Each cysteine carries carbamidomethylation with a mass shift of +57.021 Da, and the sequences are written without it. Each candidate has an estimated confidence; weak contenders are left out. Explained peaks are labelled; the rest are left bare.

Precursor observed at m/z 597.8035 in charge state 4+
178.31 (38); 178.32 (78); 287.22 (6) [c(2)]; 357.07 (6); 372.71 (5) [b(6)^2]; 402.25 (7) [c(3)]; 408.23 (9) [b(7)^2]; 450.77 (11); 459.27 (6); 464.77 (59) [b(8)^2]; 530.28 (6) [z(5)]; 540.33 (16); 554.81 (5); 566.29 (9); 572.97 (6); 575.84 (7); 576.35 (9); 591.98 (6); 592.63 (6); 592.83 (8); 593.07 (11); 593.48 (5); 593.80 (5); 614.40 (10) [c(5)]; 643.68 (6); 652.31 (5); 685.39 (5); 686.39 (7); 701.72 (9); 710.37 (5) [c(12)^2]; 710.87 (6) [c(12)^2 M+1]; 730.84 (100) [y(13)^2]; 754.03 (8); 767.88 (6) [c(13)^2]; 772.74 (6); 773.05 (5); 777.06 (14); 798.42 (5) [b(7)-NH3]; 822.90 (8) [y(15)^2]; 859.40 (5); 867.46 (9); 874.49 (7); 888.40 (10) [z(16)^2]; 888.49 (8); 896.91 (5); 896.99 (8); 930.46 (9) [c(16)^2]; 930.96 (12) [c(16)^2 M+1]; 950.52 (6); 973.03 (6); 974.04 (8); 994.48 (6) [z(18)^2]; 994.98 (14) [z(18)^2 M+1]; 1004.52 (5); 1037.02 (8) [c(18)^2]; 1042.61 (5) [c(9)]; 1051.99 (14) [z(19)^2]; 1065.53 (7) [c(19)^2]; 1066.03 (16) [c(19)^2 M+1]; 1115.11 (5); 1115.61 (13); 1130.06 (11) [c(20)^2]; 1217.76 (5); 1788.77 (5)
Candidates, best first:
1. LRDLVM[Oxidation]ALPDFDDIPDRGGEK (firm)
Theoretical neutral mass: 2387.1791 Da
Mass error: +2.4 ppm
Intensity explained: 47%
Cleavages seen: 13 of 20
Measured neutral mass: 2387.185 Da
Residues whose order the peaks leave open: L1-R2, L4-V5, D10-D12, I14-D16, R17-G18

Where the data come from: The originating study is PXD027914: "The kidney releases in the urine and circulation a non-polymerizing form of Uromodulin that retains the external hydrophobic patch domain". Recorded for this sample: organism: Homo sapiens; method: Orbitrap Fusion Lumos, trypsin digest, EThcD. Protease: trypsin. Spectra were acquired by EThcD fragmentation.